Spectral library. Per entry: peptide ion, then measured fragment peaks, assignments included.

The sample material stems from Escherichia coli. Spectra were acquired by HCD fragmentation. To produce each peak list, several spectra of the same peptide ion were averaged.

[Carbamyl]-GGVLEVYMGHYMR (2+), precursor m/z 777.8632
101.03 23 b1
101.07 15
102.06 15 immonium E
104.05 158 immonium M
106.37 16
106.38 26
110.07 36 immonium H
115.05 22
117.38 10
117.39 16
120.08 87
129.10 152 int. GV-CO
130.09 31
131.72 10
131.73 15
136.08 53 immonium Y
143.12 110
147.11 56
155.08 11
157.10 33 int. GV
157.13 16
158.06 68 b2
158.09 11 y1-NH3
159.08 18
159.09 14
169.10 19
169.13 13
171.11 19
175.12 124 y1
183.11 14
185.13 19
185.16 22 int. VL-CO
186.12 50
187.14 18
197.13 25
199.18 17
201.12 32
213.16 22 int. VL
214.12 45
215.14 50 int. LE-CO
228.13 25
229.13 417 a3
235.14 19 int. VY-CO
240.13 19
242.15 101
243.13 225 int. LE
244.16 20
256.17 25
257.12 999 b3
263.14 15 int. VY
270.18 12 int. GVL
306.16 54 y2
327.20 15
342.20 74 int. VLE
353.18 28
370.21 367 b4
397.67 15 y6^2+
399.22 29 int. GVLE
456.25 26
469.22 83 y3
479.21 50 y7^2+
489.19 28 int. YMGH
499.25 241 b5
528.74 50 y8^2+
584.25 42 y9-H2O^2+
593.26 21 y9^2+
593.77 22 y9^2+ isotope
598.32 77 b6
606.28 64 y4
646.28 19 y5-NH3
649.80 42 y10^2+
652.26 17
663.30 263 y5
717.30 11
794.34 257 y6
940.38 30 y7-NH3
957.41 582 y7
1039.45 21 y8-NH3
1056.47 378 y8
1167.50 35 y9-H2O
1185.52 371 y9
1298.60 223 y10
Match confidence: high, 99%

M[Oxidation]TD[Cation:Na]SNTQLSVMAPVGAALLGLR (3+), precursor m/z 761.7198
102.06 88
104.05 180 immonium M
110.07 235
120.08 230
129.10 171 int. VG-CO
130.09 94
136.08 182
138.07 50
141.10 66 int. AP-CO
143.12 88
147.11 126
157.10 95 int. VG
157.13 129 int. AL-CO
158.09 100 y1-NH3
169.10 87 int. AP
169.13 480 int. PV-CO
173.09 49
173.13 85
175.12 497 y1
183.15 70
185.09 88 b2-CH4SO
185.13 112 int. AL
185.16 76
187.11 62 int. SV
197.13 163 int. PV
199.18 98 int. LL-CO
200.10 72 int. GAA
203.10 101
215.14 84
227.18 71 int. LL
228.13 64 int. VGA
231.10 78
243.13 76
249.09 95 b2
254.15 110 int. PVG
285.19 48
288.20 49 y2
313.18 45 int. GAAL
328.20 64 y3-NH3
332.16 46
345.22 112 y3
350.21 59
386.24 45
392.20 88
394.65 73
408.64 92
409.23 136
417.17 48
441.77 50
449.13 58
451.19 52
458.31 114 y4
467.69 78
483.81 91 y10^2+
490.70 50
491.19 107
499.70 314
508.70 112
522.32 46
571.39 93 y5
642.44 197 y6
646.31 46
697.36 50
713.47 96 y7
764.44 70
765.45 83
770.49 838 y8
816.28 160 b7
869.55 489 y9
870.57 135 y9 isotope
877.53 74
890.41 48
917.02 50
929.37 49 b8
952.39 66 b9-CH4SO
960.52 91
965.37 46
966.61 999 y10
998.38 222 b9-H2O
1005.49 66
1016.40 153 b9
1023.47 152
1030.20 49
1037.64 200 y11
1040.56 72
1051.48 70 b10-CH4SO
1087.49 135
1096.49 51
1115.48 148 b10
1154.51 93
1168.69 162 y12
1213.10 50
1225.54 247
1226.56 106
1253.56 87 b12-CH4SO
1254.54 50
1289.56 49
1649.69 47
1801.96 67
1884.85 50
Match confidence: high, 99%

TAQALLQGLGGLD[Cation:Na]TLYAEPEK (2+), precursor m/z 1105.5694
101.07 390 immonium Q
102.06 166 immonium E
110.07 203
112.09 60
115.09 63
120.08 183
129.10 341 y1-H2O
130.09 245 y1-NH3
136.08 362 immonium Y
143.12 68
145.10 161 a2
147.11 556 y1
158.09 116
172.11 56
173.09 220 b2
173.13 69
175.12 472
183.15 96
185.09 55
185.13 109
185.17 57
186.09 95
197.13 107
199.07 106
199.11 321
199.18 59
201.12 141
212.10 168
213.16 59
229.12 89
232.14 136
240.14 138
242.15 106
254.16 144
258.14 242 y2-H2O
260.20 149
269.13 103
271.14 98 int. AQA
276.16 251 y2
283.14 81 b3-H2O
299.14 74
301.15 442 b3
313.19 122 int. QAL
327.17 92
337.19 78
341.17 195
354.18 101 b4-H2O
355.16 61 b4-NH3
355.20 80 y3-H2O
369.22 69
372.19 538 b4
373.21 999 y3
375.23 117
388.15 229
410.19 529
428.20 149
457.28 81 a5
466.24 171
467.26 117 b5-H2O
481.23 298
484.24 226 y4-H2O
485.27 163 b5
499.24 104
501.24 130
502.24 177 y4
579.33 70
599.35 211
601.31 84
678.40 146
705.34 143 y13-H2O^2+
716.43 128
717.44 181
777.46 107
921.52 123
962.48 189
972.46 224
1006.61 140
1034.60 126
1049.51 190
1148.66 121
1191.69 151
1212.57 394
1219.69 74
1260.66 373 b13
1276.71 140
1314.62 186 y12
1325.67 218
1361.72 126 b14
1428.73 83
1446.81 104
1484.72 323 y14
1595.78 128 y15-NH3
1609.88 184
1612.80 170 y15
1680.90 171 a17
1708.91 99 b17
1711.82 124
1725.86 186 y16
1809.93 435 a18
1837.95 154 b18
Match confidence: high, 99%

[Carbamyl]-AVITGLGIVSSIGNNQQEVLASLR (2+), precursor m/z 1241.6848
129.10 24
147.11 29
147.63 40
175.12 179 y1
179.53 28
186.12 49 a2
215.12 27
215.14 56 int. IT
228.13 26 int. GLG
254.15 42 int. ITG-H2O
272.16 25 int. ITG
288.20 121 y2
299.21 84 a3
302.57 108
313.19 36
314.21 35 int. VIT
328.21 62
329.18 54 int. TGLG
333.18 65
341.22 25 int. GLGI
355.11 38
373.12 139
375.24 410 y3
385.24 31 int. ITGL
386.17 24 int. QQE
410.24 166 b4-H2O
414.27 61
424.26 30
429.25 55
440.29 27
442.27 155
444.15 421
444.21 28
446.15 33
446.27 342 y4
462.22 66
467.26 933 b5-H2O
485.24 28 int. QQEV
486.28 61
513.34 30
515.19 556
517.19 51
523.32 39
541.34 165
555.35 48
559.36 336 y5
584.30 42
591.26 84
598.36 468 b6
612.37 26
628.28 323
637.36 28 b7-H2O
654.42 70
655.38 936 b7
658.42 148 y6
667.35 28
683.37 40
699.31 299
704.35 81
753.49 30
768.46 403 b8
787.47 95 y7
812.40 95
817.43 33
867.53 155 b9
883.43 49
912.48 55
915.53 94 y8
954.56 28 b10
1011.55 35
1032.52 46
1043.59 72 y9
1157.63 130 y10
1195.58 52
1271.67 232 y11
1311.66 82 y12-NH3
1328.69 999 y12
1355.61 70
1356.61 95
1441.78 274 y13
1468.70 46
1469.70 60
1511.78 38 y14-NH3
1528.81 311 y14
1598.81 101 y15-NH3
1615.84 649 y15
1668.78 45
1669.78 80
1697.89 65 y16-NH3
1714.91 491 y16
1783.86 32
1827.99 70 y17
1867.99 39 y18-NH3
1885.02 210 y18
2055.12 45 y20
2156.16 30 y21
Match confidence: high, 99%